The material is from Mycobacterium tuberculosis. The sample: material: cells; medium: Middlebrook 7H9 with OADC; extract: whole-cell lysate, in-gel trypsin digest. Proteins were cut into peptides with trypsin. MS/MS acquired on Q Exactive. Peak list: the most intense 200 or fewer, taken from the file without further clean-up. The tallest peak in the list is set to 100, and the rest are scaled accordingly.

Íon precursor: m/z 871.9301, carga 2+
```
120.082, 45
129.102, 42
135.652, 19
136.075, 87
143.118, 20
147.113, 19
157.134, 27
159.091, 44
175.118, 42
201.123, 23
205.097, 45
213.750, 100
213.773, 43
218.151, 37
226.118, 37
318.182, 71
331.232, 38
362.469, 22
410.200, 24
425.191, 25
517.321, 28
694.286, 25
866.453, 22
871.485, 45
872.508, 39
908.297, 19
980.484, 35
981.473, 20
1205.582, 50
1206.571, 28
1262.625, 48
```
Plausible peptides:
- FGIYGPQDYNAWLAK (prob. 0.99)
Modifications: none
Molecular formula: C84H115N19O22
Calculated mass: 1741.8464 Da
Precursor mass error: -0.4 ppm
Backbone bonds with an ion: 9 of 14
From protein: Uncharacterized protein Rv0559c (Rv0559c, P9WKL3)
Position in protein: 39-53
Species: Mycobacterium tuberculosis
Measured neutral mass: 1741.846 Da
What each peak is:
m/z 147.113: y1 +K
m/z 218.151: y2 +A
m/z 331.232: y3 +L
m/z 517.321: y4 +W
m/z 980.484: y8
m/z 1205.582: y10 +PQ
m/z 1262.625: y11 +G
m/z 205.097: b2 +FG
m/z 318.182: b3 +I
m/z 129.102: y1-H2O
m/z 201.123: y2-NH3
m/z 226.118: PQ internal
m/z 120.082: F immonium
m/z 136.075: Y immonium
m/z 159.091: W immonium